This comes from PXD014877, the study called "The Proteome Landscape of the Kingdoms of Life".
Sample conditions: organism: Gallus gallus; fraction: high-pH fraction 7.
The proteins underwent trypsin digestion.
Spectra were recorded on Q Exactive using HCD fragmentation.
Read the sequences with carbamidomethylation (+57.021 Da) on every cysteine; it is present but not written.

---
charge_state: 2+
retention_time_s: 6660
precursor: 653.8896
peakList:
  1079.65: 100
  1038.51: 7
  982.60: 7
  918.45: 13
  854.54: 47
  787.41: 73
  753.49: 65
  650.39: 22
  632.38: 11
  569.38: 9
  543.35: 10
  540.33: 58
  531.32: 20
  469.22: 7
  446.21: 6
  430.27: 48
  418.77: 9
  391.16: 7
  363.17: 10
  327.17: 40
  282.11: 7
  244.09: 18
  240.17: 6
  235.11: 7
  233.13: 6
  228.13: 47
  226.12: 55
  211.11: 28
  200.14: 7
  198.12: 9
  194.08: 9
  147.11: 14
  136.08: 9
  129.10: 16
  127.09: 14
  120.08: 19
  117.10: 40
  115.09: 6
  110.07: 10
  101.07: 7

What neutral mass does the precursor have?
Result 1305.765 Da; calc: (m/z − 1.00728) × 2.

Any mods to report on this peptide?
No reportable modification.

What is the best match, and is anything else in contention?
VQPQTPLLPSVK
Chance of being right: 99%

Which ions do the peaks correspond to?
ion	m/z
y1	147.11
y4	430.27
y5	543.35
y7	753.49
y8	854.54
y9	982.60
y10	1079.65
y10 2+	540.33
b2	228.13
y1-H2O	129.10
y8-H2O 2+	418.77
y10-H2O 2+	531.32
b2-NH3	211.11
a2	200.14
int(QP-CO)	198.12
int(QP)	226.12
int(PQT)	327.17
int(PQTPLL)	650.39
immonium Q	101.07

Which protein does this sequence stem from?
Bromodomain containing 4 (BRD4, A0A8V0XER3, Gallus gallus), residues 959 to 970.

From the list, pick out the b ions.
b2.

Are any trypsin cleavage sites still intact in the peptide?
Zero missed sites.